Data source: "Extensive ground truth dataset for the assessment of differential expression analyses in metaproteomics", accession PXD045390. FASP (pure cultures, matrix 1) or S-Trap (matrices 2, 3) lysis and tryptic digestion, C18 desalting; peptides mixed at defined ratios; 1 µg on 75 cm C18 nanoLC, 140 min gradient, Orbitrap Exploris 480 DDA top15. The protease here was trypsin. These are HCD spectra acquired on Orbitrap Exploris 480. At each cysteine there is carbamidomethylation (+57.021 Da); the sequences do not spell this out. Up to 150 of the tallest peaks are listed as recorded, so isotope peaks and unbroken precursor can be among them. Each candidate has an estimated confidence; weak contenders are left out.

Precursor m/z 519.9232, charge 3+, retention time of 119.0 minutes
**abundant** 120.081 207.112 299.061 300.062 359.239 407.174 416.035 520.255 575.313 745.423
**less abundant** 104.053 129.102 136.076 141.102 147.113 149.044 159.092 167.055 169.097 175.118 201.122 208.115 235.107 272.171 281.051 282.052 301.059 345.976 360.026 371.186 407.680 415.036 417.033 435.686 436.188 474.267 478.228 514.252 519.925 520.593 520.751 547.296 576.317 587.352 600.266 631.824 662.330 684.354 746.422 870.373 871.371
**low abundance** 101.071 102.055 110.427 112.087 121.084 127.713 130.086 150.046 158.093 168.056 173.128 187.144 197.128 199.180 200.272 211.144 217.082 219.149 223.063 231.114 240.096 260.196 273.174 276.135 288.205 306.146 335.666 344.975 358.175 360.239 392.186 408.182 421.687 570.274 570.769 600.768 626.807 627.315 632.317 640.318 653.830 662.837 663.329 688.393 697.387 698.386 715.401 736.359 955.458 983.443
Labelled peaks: y1 +R 175.118, y2 +L 288.205, y3 +A 359.239, y4 +D 474.267, y5 +T 575.313, y6 +I 688.393, y7 +G 745.423, y11 2+ 570.274, y12 2+ +I 626.807, y13 2+ +A 662.330, b2 +SF 235.107, b3 +A 306.146, b6 +IAG 547.296, b9 +ID(ca)G 870.373, b10 +I 983.443, y1-NH3 158.093, y13-NH3 2+ 653.830, a2 207.112, a10 955.458, p-NH3 3+ 514.252, p 3+ 519.925, TD internal 217.082, immonium R-NH3 112.087, immonium F 120.081, immonium F 13C 121.084, a2 13C 208.115, y3 13C 360.239, y5 13C 576.317, y13 2+ 13C 662.837, y7 13C 746.422, b9 13C 871.371
Top hit: SFAIAGIDGITDALR and a calcium ion in place of two protons (+37.947 Da), position not fixed by the fragments - 90%
Observed mass: 1556.748 Da